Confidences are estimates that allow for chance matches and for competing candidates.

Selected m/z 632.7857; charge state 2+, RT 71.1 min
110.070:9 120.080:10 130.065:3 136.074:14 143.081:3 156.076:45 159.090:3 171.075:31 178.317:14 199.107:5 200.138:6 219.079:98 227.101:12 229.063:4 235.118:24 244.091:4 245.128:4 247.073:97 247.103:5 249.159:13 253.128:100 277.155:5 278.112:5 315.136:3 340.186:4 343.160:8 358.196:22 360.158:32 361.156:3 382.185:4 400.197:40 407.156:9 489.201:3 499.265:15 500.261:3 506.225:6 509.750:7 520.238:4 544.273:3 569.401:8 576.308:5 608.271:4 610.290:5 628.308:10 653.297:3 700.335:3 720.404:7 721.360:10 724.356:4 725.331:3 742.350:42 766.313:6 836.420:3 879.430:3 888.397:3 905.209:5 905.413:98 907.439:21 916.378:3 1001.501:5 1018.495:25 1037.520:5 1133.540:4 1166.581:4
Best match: DMIYNEVFPH
Posterior probability: 99%
Molecular formula: C58H81N13O17S
Theoretical neutral mass: 1263.5594 Da
Mass error: -2.0 ppm
Cleavages seen: 8 of 9
Measured neutral mass: 1263.557 Da
Cleavage: one end was not made by the enzyme
Ions assigned: {"H immonium": 110.070, "F immonium": 120.080, "Y immonium": 136.074, "y1": 156.076, "a2": 219.079, "b2-H2O": 229.063, "y2-H2O": 235.118, "internal-NE": 244.091, "internal-FP": 245.128, "b2": 247.073, "internal-IY-CO": 249.159, "y2": 253.128, "internal-IY": 277.155, "internal-YN": 278.112, "internal-NEV": 343.160, "b3": 360.158, "y3-H2O": 382.185, "y3": 400.197, "internal-YNE": 407.156, "y4": 499.265, "internal-YNEV": 506.225, "y8 2+": 509.750, "internal-IYNE": 520.238, "y5-H2O": 610.290, "y5": 628.308, "y6": 742.350, "b6": 766.313, "y7": 905.413, "y8": 1018.495}

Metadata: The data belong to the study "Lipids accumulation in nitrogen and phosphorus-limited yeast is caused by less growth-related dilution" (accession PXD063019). Organisms in this study: Yarrowia lipolytica and Rhodotorula toruloides. Experimental condition: strain: IFO0880; material: cells; method: label-free data-dependent acquisition, Orbitrap Fusion Lumos. Protein cleavage by trypsin. MS/MS fragmentation: HCD.